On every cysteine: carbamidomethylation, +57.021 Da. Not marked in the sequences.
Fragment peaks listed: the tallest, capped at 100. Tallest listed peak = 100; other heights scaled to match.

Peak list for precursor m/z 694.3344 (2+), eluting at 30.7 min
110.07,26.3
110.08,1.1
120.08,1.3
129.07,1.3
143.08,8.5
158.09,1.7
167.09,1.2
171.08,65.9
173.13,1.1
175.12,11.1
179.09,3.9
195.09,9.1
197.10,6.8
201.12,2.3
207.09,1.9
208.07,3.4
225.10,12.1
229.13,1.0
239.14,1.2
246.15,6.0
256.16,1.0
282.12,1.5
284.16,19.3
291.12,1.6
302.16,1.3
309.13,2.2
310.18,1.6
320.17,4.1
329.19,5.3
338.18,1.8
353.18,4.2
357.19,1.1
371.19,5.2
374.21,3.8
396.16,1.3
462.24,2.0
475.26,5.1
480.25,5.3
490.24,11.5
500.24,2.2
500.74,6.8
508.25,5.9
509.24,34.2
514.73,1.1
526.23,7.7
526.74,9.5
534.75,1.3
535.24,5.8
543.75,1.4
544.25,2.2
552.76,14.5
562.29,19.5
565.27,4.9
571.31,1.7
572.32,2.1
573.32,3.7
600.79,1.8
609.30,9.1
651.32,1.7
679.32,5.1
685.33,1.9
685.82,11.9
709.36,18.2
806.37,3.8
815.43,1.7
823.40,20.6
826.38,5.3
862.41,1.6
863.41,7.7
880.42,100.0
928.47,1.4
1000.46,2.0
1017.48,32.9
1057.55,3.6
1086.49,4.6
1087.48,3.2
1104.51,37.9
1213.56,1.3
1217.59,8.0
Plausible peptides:
1) [+42.0106]-QISHGNFSTQAR (0.99)
Elemental formula: C58H90N20O20 | Theoretical neutral mass: 1386.6640 Da | Matched intensity: 89% | Bond coverage: 11 of 11 | From protein: Tuftelin (TUFT1, Q9NNX1) | Protein positions: 351-362 | Precursor neutral mass: 1386.654 Da
Matched peaks: 880.42 is y8+, 171.08 is b1+, 1104.51 is y10+, 509.24 is y9++, 1017.48 is y9+, 110.07 is Imm-H, 823.40 is y7+, 562.29 is y5+, 284.16 is b2+, 709.36 is y6+, 552.76 is y10++, 225.10 is int SH, 685.82 is parent-NH3++, 490.24 is b4-H2O+, 175.12 is y1+, 195.09 is int HG, 609.30 is y11++, 143.08 is a1+, 1217.59 is y11+, 500.74 is y9-NH3++, 197.10 is int SH-CO, 246.15 is y2+, 508.25 is b4+, 480.25 is a4+, 826.38 is b7+, 371.19 is b3+, 679.32 is b6+, 475.26 is y4+, 565.27 is b5+, 1086.49 is y10-H2O+, 353.18 is b3-H2O+, 320.17 is int ISH-H2O, 374.21 is y3+, 806.37 is y7-NH3+, 1087.48 is y10-NH3+, 201.12 is int IS, 500.24 is y9-H2O++, 544.25 is y10-NH3++, 309.13 is int HGN, 1000.46 is y9-NH3+, 207.09 is int SH-H2O, 685.33 is parent-H2O++, 338.18 is int ISH, 651.32 is a6+, 158.09 is y1-NH3+, 862.41 is y8-H2O+, 282.12 is int SHG, 543.75 is y10-H2O++, 396.16 is int SHGN, 120.08 is Imm-F, 1213.56 is b11+, 167.09 is int HG-CO, 357.19 is y3-NH3+, 173.13 is int IS-CO, 256.16 is a2+, 229.13 is y2-NH3+

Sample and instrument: The sample was sourced from Homo sapiens. The peptides result from digestion with trypsin. Note that fragmentation was by HCD.